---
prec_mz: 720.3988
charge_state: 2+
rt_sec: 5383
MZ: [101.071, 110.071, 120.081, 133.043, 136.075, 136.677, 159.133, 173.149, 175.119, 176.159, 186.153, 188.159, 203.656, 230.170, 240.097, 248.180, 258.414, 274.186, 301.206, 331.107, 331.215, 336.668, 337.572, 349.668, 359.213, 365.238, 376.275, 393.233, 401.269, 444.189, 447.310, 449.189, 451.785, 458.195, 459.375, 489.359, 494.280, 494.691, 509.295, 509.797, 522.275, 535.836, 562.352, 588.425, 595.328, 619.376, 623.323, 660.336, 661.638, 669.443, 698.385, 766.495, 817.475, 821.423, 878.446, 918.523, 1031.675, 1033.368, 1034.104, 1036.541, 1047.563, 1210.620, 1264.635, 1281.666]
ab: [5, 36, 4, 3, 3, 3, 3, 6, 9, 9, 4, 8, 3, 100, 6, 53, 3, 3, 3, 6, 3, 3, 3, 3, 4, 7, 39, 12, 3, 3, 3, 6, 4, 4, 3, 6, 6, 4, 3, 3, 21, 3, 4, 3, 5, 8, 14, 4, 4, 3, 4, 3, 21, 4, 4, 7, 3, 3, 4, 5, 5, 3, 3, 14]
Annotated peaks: 376.275 -> y1, 562.352 -> y2, 619.376 -> y3, 817.475 -> y5, 918.523 -> y6, 1047.563 -> y7, 393.233 -> b1, 522.275 -> b2, 623.323 -> b3, 821.423 -> b5, 878.446 -> b6, 365.238 -> a1, 494.280 -> a2, 595.328 -> a3, 136.075 -> imm(Y), 230.170 -> tag ion
Interpretation: [+229.1629]-YETPTGWK[+229.1629]
Conf.: 99%
Modified residues: a TMT 6/10/11-plex tag on the N-terminus and a TMT 6/10/11-plex tag on K8 | Elemental formula: C62[13C]8H104N12[15N]2O18 | Theoretical neutral mass: 1438.7862 Da | Precursor error: -2.2 ppm | Explained intensity: 48% | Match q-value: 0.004 | From protein: Phosphoglucomutase-1 (Pgm1, Q9D0F9) | Residues: 353-360 | Neutral mass: 1438.783 Da | Termini: one end was not made by the enzyme | Residues the ladder does not order: P4-T5

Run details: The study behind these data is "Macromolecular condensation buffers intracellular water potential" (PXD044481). The sample comes from Mus musculus. Sample conditions: material: primary lung fibroblasts; tmt channels: control, hypoosmotic, hyperosmotic, low temperature, high temperature (duplicates) mixed in one run. Proteins were proteolysed with trypsin. Instrument: Q Exactive, HCD.